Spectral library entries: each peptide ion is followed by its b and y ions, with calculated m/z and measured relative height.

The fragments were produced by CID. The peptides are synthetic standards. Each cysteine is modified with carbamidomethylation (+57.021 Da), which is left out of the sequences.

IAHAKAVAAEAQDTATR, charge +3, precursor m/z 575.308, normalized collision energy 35
175.119 2 y1
185.128 1 b2
276.167 10 y2
322.187 7 b3
346.216 11 b7++
347.204 15 y3
381.691 22 y7++
393.224 5 b4
417.253 27 b9++
446.212 10 y8++
448.251 34 y4
481.731 71 y9++
517.249 100 y10++
521.319 3 b5
563.278 86 y5
566.783 3 y11++
581.322 32 b12++
592.357 5 b6
638.836 25 b13++
666.349 5 y13++
689.360 10 b14++
691.425 91 b7
701.868 10 y14++
724.878 6 b15++
762.374 64 y7
770.397 18 y15++
775.402 8 b16++
805.916 2 y16++
833.499 17 b9
891.417 18 y8
962.542 20 b10
1033.579 10 b11

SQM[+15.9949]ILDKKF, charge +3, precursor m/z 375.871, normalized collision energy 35
166.086 8 y1
211.642 11 y3++
216.098 18 b2
269.155 3 y4++
294.181 5 y2
325.697 5 y5++
363.133 5 b3
382.239 5 y6++
422.276 5 y3
455.757 100 y7++
476.217 8 b4
480.763 5 b8++
519.786 21 y8++
537.303 8 y4
650.387 3 y5

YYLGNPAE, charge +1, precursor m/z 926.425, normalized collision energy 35
316.150 40 y3
327.134 11 b2
430.193 15 y4
440.218 9 b3
487.215 14 y5
497.239 2 b4
600.299 55 y6
611.282 100 b5
708.335 11 b6
763.362 8 y7
779.372 35 b7

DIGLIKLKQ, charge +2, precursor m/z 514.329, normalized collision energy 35
147.076 4 y1
229.118 14 b2
275.171 9 y2
286.140 27 b3
315.221 1 y5++
371.763 16 y6++
388.255 8 y3
399.224 27 b4
400.274 100 y7++
441.295 3 b8++
456.816 68 y8++
629.434 60 y5
640.403 10 b6
742.519 8 y6
753.487 20 b7
799.540 72 y7
881.582 58 b8

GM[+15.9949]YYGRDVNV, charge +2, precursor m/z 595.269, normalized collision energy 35
205.064 7 b2
232.129 19 y2
331.198 1 y3
368.127 11 b3
372.660 1 b6++
446.225 2 y4
479.708 4 b8++
493.241 4 y8++
531.191 11 b4
536.729 100 b9++
566.758 3 y9++
588.212 2 b5
659.347 22 y6
744.313 4 b6
822.410 18 y7
859.340 4 b7
958.409 66 b8
985.474 25 y8
1072.452 2 b9

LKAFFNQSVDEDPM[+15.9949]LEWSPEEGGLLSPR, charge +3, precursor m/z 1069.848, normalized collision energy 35
359.204 12 y3
460.292 1 b4
468.751 3 b8++
472.288 5 y4
527.780 7 y10++
571.296 2 y11++
585.372 4 y5
607.360 5 b5
640.320 2 b11++
642.393 5 y6
664.336 5 y12++
697.833 2 b12++
699.415 18 y7
721.403 2 b6
728.857 2 y13++
746.359 1 b13++
785.399 1 y14++
819.877 4 b14++
828.457 13 y8
849.462 9 b7
858.917 4 y15++
876.419 14 b15++
907.443 64 y16++
936.494 5 b8
940.940 18 b16++
957.500 9 y9
964.957 8 y17++
1029.478 10 y18++
1033.980 46 b17++
1035.562 31 b9
1054.553 100 y10
1077.496 1 b18++
1086.991 3 y19++
1126.022 5 b19++
1136.526 6 y20++
1141.585 92 y11
1150.589 12 b10
1180.042 7 y21++
1190.544 4 b20++
1244.071 5 y22++
1255.065 11 b21++
1279.632 13 b11
1283.576 7 b22++
1312.087 6 b23++
1327.664 58 y12
1368.629 10 b24++
1374.626 3 y24++
1394.659 43 b12
1425.171 31 b25++
1448.161 2 y25++
1456.707 21 y13
1468.687 17 b26++
1483.679 3 y26++
1491.711 3 b13
1547.727 1 y27++
1569.791 6 y14
1638.747 3 b14
1751.831 2 b15
1813.879 2 y16
1880.874 3 b16
1928.906 1 y17

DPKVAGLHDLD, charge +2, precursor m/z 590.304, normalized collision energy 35
409.730 3 b8++
440.250 1 b4
467.243 3 b9++
484.264 4 y9++
499.215 3 y4
511.287 2 b5
523.785 11 b10++
532.790 100 y10++
568.309 5 b6
669.320 2 y6
681.393 2 b7
740.357 3 y7
818.452 2 b8
839.426 3 y8

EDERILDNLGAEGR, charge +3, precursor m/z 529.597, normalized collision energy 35
232.140 4 y2
245.077 2 b2
301.666 2 y6++
358.688 2 y7++
361.183 13 y3
378.698 1 b6++
416.201 2 y8++
432.220 13 y4
436.211 1 b7++
472.743 3 y9++
489.242 100 y5
493.233 8 b8++
549.775 20 b9++
578.286 5 b10++
602.326 5 y6
607.336 1 y11++
613.804 3 b11++
643.305 1 b5
671.857 2 y12++
678.326 2 b12++
716.369 2 y7
756.389 2 b6
831.396 4 y8
871.416 2 b7
985.458 5 b8

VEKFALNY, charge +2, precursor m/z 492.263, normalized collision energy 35
182.081 30 y1
229.118 37 b2
252.644 2 b4++
296.124 30 y2
357.213 6 b3
401.727 25 b7++
409.208 17 y3
480.245 7 y4
504.282 8 b4
575.319 21 b5
627.314 16 y5
688.403 49 b6
755.409 100 y6
802.446 48 b7
884.451 15 y7